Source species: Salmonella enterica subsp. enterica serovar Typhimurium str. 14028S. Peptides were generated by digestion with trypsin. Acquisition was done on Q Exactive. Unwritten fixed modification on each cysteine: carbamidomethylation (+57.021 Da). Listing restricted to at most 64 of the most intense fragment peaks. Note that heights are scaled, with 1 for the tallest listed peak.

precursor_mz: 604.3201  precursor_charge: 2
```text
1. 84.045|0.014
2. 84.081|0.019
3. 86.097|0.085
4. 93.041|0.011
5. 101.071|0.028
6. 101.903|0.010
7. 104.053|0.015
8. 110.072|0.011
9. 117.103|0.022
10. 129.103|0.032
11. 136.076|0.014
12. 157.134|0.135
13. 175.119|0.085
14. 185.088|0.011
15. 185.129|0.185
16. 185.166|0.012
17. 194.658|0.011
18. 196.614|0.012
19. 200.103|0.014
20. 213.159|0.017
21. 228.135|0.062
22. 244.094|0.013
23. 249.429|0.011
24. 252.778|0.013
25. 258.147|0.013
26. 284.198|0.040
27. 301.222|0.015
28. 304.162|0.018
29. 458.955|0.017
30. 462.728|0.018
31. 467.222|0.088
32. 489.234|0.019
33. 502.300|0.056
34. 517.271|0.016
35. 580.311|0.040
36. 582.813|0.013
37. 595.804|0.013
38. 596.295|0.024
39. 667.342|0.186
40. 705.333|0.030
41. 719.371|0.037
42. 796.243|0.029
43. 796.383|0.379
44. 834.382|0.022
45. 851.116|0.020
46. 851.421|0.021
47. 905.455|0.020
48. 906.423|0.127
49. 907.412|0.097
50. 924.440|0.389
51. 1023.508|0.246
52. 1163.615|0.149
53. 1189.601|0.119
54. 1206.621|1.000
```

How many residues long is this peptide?
It has 10 residues.

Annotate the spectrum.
[(84.05, "Imm-E-H2O"), (86.10, "Imm-L/I"), (101.07, "Imm-Q"), (136.08, "Imm-Y"), (157.13, "a2"), (175.12, "y1"), (185.13, "b2"), (185.17, "internal LV-CO"), (213.16, "internal LV"), (228.14, "internal VQ"), (284.20, "b3"), (304.16, "y2"), (462.73, "y7(2+)"), (467.22, "y3"), (580.31, "y4"), (595.80, "precursor-NH3(2+)"), (667.34, "y5"), (796.38, "y6"), (906.42, "y7-H2O"), (907.41, "y7-NH3"), (924.44, "y7"), (1023.51, "y8")]

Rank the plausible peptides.
- ALVQESIYER: 0.99

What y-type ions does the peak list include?
y1, y2, y3, y4, y5, y6, y7 and y8.